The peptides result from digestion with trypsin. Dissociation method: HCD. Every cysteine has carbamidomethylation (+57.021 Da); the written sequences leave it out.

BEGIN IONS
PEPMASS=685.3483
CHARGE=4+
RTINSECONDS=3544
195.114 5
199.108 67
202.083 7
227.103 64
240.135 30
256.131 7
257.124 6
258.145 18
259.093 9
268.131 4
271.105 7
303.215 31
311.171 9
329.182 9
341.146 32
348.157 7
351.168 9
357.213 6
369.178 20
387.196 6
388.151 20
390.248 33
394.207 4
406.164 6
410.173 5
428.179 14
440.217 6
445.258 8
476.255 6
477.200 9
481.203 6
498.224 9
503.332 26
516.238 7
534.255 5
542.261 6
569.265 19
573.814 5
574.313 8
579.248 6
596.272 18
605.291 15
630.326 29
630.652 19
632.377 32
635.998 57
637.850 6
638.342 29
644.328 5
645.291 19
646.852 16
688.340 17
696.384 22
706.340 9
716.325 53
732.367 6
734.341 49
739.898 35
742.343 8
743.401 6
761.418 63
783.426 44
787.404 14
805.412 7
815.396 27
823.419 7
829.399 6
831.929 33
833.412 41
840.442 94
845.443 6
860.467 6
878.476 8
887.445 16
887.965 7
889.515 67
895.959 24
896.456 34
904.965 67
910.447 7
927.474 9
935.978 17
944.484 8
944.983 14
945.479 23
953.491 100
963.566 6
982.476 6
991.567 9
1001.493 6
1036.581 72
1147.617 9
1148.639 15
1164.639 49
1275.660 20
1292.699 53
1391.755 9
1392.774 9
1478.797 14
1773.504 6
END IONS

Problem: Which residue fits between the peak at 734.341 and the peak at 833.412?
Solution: Peak-to-peak difference 99.071; matches valine (V), residue mass 99.068.

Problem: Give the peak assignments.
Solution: int PE-CO 199.108 | int NS 202.083 | int PE 227.103 | b2-H2O+ 240.135 | int QQ 257.124 | b2+ 258.145 | int EE 259.093 | y2+ 303.215 | int PEN 341.146 | int EFA 348.157 | b3-H2O+ 369.178 | int EEF-H2O 388.151 | y3+ 390.248 | int EEF 406.164 | int PENS 428.179 | int VPEN 440.217 | y7++ 445.258 | int EEFA 477.200 | b4-H2O+ 498.224 | y4+ 503.332 | b4+ 516.238 | int KEEF 534.255 | y9-H2O++ 573.814 | y9-NH3++ 574.313 | y5+ 632.377 | y16+++ 635.998 | y10-H2O++ 637.850 | y10-NH3++ 638.342 | b5-H2O+ 645.291 | y10++ 646.852 | y11++ 696.384 | a6+ 706.340 | b6-H2O+ 716.325 | b6+ 734.341 | y12++ 739.898 | y6-H2O+ 743.401 | y6+ 761.418 | y13++ 783.426 | a7+ 805.412 | b7-H2O+ 815.396 | y14-NH3++ 831.929 | b7+ 833.412 | y14++ 840.442 | y7+ 889.515 | y15-H2O++ 895.959 | y15-NH3++ 896.456 | y15++ 904.965 | y16-H2O++ 944.484 | y16-NH3++ 944.983 | y16-NH3++ M+1 945.479 | y16++ 953.491 | y8+ 1036.581 | y9-NH3+ 1147.617 | y9+ 1164.639 | y10-NH3+ 1275.660 | y10+ 1292.699 | y11+ 1391.755 | y12+ 1478.797

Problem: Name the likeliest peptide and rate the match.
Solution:
1. EKEEFAVPENSSVQQFKEEISKR (prob. 99%)